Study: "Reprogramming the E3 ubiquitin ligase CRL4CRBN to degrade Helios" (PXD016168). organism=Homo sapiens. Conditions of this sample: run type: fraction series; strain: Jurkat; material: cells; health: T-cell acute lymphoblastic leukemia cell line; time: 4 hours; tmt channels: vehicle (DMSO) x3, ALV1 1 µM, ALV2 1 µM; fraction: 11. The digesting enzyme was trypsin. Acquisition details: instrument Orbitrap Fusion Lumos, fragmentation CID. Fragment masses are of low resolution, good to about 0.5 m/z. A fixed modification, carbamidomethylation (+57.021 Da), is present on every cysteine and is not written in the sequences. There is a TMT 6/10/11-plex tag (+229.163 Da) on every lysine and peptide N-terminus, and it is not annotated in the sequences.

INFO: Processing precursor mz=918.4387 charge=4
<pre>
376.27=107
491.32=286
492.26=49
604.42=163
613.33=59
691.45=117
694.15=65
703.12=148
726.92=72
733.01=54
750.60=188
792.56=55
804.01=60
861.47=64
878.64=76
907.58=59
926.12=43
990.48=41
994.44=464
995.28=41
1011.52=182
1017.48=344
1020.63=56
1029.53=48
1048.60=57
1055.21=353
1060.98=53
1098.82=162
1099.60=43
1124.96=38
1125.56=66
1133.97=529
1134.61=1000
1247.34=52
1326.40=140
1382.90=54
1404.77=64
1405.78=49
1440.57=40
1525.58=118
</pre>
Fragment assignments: {"376.27": "y1 +K", "491.32": "y2 +D", "604.42": "y3 +L", "691.45": "y4 +S", "792.56": "y5 +T", "1020.63": "y7 +LD", "1404.77": "y11", "703.12": "y11²⁺", "804.01": "b15²⁺", "861.47": "b16²⁺ +D", "926.12": "b17²⁺ +E", "990.48": "b18²⁺ +E", "1098.82": "b20²⁺ +DT", "1133.97": "b21²⁺ +A", "1247.34": "b23²⁺ +PE", "1326.40": "b25²⁺ +SA", "1124.96": "b21-H2O²⁺", "1525.58": "b29-H2O²⁺ or b29-NH3²⁺", "492.26": "y2 13C", "1405.78": "y11 13C"}
Ranked matches:
1) GARPPAAGPGGDEDEDEEDTAPESALDTSLDK (0.90)
Mods: only the fixed ones
Elemental formula: C146[13C]8H242N38[15N]2O63
Calculated monoisotopic mass: 3669.7171 Da
Precursor mass error: +2.3 ppm
Backbone bonds with an ion: 13 of 31
Protein's organism: Homo sapiens